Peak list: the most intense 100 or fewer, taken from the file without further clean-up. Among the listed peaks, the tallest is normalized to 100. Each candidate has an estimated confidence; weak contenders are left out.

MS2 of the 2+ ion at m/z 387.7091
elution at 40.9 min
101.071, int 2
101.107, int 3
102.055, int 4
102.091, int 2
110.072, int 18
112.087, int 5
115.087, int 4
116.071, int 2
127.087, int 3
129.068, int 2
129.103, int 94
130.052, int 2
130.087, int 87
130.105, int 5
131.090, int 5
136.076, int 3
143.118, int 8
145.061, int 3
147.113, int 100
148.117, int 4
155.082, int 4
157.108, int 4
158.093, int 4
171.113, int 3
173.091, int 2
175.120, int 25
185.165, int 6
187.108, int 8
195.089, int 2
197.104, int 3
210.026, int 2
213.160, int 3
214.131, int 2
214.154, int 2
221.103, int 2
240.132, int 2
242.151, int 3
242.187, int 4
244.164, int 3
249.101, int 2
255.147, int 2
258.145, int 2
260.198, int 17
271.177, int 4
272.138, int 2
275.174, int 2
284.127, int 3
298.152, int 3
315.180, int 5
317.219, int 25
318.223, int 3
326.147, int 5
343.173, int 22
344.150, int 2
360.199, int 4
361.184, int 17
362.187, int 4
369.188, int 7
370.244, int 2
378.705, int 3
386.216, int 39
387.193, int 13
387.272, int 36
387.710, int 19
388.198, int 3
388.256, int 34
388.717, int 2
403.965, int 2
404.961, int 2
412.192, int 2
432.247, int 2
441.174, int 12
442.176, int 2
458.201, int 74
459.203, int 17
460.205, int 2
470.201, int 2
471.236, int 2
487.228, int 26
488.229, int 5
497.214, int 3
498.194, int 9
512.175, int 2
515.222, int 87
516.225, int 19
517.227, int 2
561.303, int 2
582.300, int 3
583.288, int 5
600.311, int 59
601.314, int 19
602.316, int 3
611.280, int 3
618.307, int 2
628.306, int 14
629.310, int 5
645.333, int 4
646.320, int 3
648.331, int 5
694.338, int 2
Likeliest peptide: RGEN[+0.9840]GLK, 99%
Error: +0.6 ppm
Bond coverage: 6 of 6
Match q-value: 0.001
Measured neutral mass: 773.404 Da
Order taken from the database: none
Assigned peaks: 101.107 is K immonium; 102.055 is E immonium; 112.087 is R-NH3 immonium; 129.103 is y1-H2O+; 130.087 is y1-NH3+; 130.105 is y1-H2O+ M+1; 131.090 is y1-NH3+ M+1; 143.118 is int. GL-CO; 147.113 is y1+; 148.117 is y1+ M+1; 171.113 is int. GL; 197.104 is b2-NH3+; 214.131 is b2+; 242.187 is y2-H2O+; 260.198 is y2+; 315.180 is a3+; 317.219 is y3+; 318.223 is y3+ M+1; 326.147 is b3-NH3+; 343.173 is b3+; 378.705 is prec-H2O++; 387.710 is prec++; 432.247 is y4+; 441.174 is b4-NH3+; 442.176 is b4-NH3+ M+1; 458.201 is b4+; 459.203 is b4+ M+1; 460.205 is b4+ M+2; 487.228 is a5+; 488.229 is a5+ M+1; 497.214 is b5-H2O+; 498.194 is b5-NH3+; 515.222 is b5+; 516.225 is b5+ M+1; 517.227 is b5+ M+2; 600.311 is a6+; 601.314 is a6+ M+1; 602.316 is a6+ M+2; 611.280 is b6-NH3+; 618.307 is y6+; 628.306 is b6+; 629.310 is b6+ M+1

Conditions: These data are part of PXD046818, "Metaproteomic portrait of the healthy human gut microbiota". The sample: organism: human gut metagenome; material: feces; clinical group: healthy. Proteolysis was carried out with trypsin. The instrument in this experiment was orbitrap; ions were fragmented by HCD.